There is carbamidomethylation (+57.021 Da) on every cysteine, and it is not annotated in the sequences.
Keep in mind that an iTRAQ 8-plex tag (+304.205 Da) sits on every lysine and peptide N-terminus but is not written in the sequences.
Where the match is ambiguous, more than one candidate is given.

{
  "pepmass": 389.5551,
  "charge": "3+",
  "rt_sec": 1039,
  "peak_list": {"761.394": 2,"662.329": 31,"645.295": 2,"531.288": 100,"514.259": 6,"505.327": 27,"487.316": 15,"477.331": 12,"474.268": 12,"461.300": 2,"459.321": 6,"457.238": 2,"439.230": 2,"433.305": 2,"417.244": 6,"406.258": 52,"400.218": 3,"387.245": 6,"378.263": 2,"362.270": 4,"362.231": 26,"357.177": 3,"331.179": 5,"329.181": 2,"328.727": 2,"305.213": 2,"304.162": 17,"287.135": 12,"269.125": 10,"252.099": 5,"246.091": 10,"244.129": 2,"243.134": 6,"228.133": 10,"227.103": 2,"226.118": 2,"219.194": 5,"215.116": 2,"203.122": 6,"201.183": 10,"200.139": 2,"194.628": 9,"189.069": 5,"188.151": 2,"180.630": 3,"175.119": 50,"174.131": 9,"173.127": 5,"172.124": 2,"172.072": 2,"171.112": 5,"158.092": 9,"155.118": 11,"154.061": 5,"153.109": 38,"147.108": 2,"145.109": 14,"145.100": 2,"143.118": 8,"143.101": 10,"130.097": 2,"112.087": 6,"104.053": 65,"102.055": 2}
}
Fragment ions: 175.119: y(1) +R, 304.162: y(2) +E, 417.244: y(3) +L, 474.268: y(4) +G, 531.288: y(5) +G, 662.329: y(6) +M, 761.394: y(7) +V, 406.258: b(1) +T, 505.327: b(2) +V, 158.092: y(1)-NH3, 287.135: y(2)-NH3, 400.218: y(3)-NH3, 457.238: y(4)-NH3, 514.259: y(5)-NH3, 645.295: y(6)-NH3, 487.316: b(2)-H2O, 378.263: a(1), 477.331: a(2), 143.118: internal-GL-CO, 171.112: internal-GL, 189.069: internal-MG, 228.133: internal-GGL, 243.134: internal-LE, 246.091: internal-MGG, 357.177: internal-GGLE, 102.055: imm(E), 104.053: imm(M), 112.087: imm(R-NH3), 305.213: cleaved tag
Call: TVMGGLER
How sure: 99%
Mods: only the fixed ones
Chemical formula: C42[13C]7H87N14[15N]O15S
Explained intensity: 69%
Bonds covered: 7 of 7
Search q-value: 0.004
Protein match: Beta globin (Q8JH87)
Protein positions: 66-73
Protein's organism: Ctenopharyngodon idella
Observed mass: 1165.643 Da
Order taken from the database: none

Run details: The protease here was trypsin. Note that the instrument was Q Exactive.